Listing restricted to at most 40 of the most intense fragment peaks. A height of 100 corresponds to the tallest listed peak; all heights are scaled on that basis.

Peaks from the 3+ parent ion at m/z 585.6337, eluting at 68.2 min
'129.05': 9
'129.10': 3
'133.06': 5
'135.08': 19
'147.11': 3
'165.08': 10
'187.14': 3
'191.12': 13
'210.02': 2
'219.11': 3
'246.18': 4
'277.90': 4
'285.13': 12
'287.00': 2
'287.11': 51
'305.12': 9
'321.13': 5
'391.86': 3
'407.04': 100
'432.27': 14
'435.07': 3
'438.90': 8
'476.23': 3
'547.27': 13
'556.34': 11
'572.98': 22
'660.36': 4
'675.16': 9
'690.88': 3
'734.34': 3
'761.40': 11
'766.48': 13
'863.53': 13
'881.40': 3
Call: LPTDYSGFITLAN(+0.98)DVK - good, 85%
Modifications: deamidation on N13
Calculated monoisotopic mass: 1753.8774 Da
Cleavages seen: 8 of 15
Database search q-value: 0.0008
From protein: N-alpha-acetyltransferase 35, NatC auxiliary subunit (MAK10, Q02197)
Protein positions: 291-306
Neutral mass: 1753.879 Da
Marked peaks:
147.11  y1 +K
246.18  y2 +V
476.23  y4 +N(+0.98)D
547.27  y5 +A
660.36  y6 +L
761.40  y7 +T
734.34  b7
881.40  b8 +F
129.10  y1-H2O

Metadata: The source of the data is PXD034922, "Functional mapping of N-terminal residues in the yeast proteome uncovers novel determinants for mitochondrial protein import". Organism of origin: Saccharomyces cerevisiae. Experimental condition: strain: BY4741; material: cells; genotype: MAK3-protein A tagged; treatment: bait Mak3p (NatC); extract: IgG affinity purification of translating ribosomes (sel-TRAP). The protease here was trypsin. Instrument: Q Exactive, HCD.